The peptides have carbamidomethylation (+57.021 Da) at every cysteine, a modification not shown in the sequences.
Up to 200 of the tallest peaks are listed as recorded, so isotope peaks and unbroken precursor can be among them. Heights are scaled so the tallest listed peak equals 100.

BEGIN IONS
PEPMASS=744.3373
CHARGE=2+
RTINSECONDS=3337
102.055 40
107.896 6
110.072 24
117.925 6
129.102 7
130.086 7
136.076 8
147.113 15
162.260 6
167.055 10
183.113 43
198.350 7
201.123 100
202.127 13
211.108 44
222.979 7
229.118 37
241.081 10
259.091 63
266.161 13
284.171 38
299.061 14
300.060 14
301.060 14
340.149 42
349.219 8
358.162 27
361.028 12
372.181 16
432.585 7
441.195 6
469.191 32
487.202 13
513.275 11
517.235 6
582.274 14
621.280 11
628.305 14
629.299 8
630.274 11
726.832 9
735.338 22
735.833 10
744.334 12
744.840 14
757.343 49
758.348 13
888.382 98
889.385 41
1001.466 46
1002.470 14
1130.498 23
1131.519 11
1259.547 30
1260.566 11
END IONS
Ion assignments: 147.113 (y1+), 284.171 (y2+), 513.275 (y4+), 628.305 (y5+), 757.343 (y6+), 888.382 (y7+), 1001.466 (y8+), 1130.498 (y9+), 1259.547 (y10+), 630.274 (y10++), 229.118 (b2+), 358.162 (b3+), 487.202 (b4+), 129.102 (y1-H2O+), 130.086 (y1-NH3+), 266.161 (y2-H2O+), 621.280 (y10-H2O++), 211.108 (b2-H2O+), 340.149 (b3-H2O+), 469.191 (b4-H2O+), 582.274 (b5-H2O+), 102.055 (a1+), 201.123 (a2+), 735.338 (precursor-H2O++), 744.334 (precursor++), 241.081 (internal EE-H2O), 259.091 (internal EE), 110.072 (immonium H), 202.127 (a2+ M+1), 735.833 (precursor-H2O++ M+1), 744.840 (precursor++ M+1), 758.348 (y6+ M+1), 889.385 (y7+ M+1), 1002.470 (y8+ M+1)
Likeliest peptide: EVEELMEDTQHK (99%)
Error: -0.6 ppm; Bond coverage: 9 of 11; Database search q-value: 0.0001; Observed mass: 1486.660 Da; Order not shown by the fragments: E1-V2, T9-Q10

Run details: organism=Macaca mulatta. Sample details: material: cerebrospinal fluid. Cleavage enzyme: trypsin. Fragmentation by HCD; spectra measured on Q Exactive.